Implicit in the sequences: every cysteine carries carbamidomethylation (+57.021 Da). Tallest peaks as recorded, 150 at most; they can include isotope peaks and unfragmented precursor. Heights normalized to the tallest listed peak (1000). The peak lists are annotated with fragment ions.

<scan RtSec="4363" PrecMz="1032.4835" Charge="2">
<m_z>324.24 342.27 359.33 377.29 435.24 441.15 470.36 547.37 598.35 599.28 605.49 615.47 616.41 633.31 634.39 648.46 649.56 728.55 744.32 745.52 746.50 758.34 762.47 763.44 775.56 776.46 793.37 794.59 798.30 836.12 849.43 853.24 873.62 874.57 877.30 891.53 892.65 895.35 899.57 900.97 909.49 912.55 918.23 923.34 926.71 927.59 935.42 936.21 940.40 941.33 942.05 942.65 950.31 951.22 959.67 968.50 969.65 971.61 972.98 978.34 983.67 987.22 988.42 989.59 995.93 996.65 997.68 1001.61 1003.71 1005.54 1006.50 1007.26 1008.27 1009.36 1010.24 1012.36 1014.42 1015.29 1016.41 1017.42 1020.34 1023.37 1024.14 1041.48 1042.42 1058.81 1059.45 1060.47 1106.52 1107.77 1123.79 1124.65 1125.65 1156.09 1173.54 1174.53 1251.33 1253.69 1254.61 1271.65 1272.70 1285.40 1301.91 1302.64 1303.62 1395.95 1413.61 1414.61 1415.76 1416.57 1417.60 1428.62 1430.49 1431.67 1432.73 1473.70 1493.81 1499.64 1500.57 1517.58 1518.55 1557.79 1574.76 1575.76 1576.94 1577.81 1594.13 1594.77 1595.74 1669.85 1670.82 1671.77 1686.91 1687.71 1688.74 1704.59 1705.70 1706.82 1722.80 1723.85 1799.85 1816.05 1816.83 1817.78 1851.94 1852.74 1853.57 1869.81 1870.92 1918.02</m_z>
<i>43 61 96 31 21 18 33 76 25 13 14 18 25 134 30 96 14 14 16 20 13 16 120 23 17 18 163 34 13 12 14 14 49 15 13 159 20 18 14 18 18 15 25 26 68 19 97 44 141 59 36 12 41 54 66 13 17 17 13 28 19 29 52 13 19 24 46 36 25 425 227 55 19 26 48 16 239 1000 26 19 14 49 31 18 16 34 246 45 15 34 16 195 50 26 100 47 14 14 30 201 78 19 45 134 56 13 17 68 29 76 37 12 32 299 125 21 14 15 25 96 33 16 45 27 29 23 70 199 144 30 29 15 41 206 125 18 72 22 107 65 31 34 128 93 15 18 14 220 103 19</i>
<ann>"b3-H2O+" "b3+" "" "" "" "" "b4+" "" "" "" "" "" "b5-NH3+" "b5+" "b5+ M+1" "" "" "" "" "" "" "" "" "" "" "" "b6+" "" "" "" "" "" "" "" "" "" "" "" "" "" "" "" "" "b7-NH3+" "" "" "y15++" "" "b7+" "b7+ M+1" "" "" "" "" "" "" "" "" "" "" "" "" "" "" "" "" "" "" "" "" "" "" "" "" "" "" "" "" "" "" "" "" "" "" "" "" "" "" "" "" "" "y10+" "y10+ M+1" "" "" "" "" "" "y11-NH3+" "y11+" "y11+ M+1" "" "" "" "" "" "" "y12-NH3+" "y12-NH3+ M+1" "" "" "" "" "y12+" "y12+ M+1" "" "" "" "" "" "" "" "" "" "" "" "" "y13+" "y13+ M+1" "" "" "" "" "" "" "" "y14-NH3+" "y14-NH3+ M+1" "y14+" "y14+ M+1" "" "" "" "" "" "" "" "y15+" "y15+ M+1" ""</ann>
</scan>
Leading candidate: GHFQYCFLNENTGIETK(+6)
Confidence: 99%
Molecular formula: C85[13C]6H132N24O29S
Monoisotopic mass: 2062.9514 Da
Bonds covered: 6 of 16
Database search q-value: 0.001
Species: Saccharomyces cerevisiae
Neutral mass: 2062.952 Da
Residues the ladder does not order: G1-H2, L8-K17

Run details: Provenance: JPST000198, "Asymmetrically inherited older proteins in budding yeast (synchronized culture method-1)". Source organism: Saccharomyces cerevisiae. Digestion protease: trypsin. Tandem mass spectra were obtained on LTQ Orbitrap. MS2 resolution: low (0.5 m/z tolerance).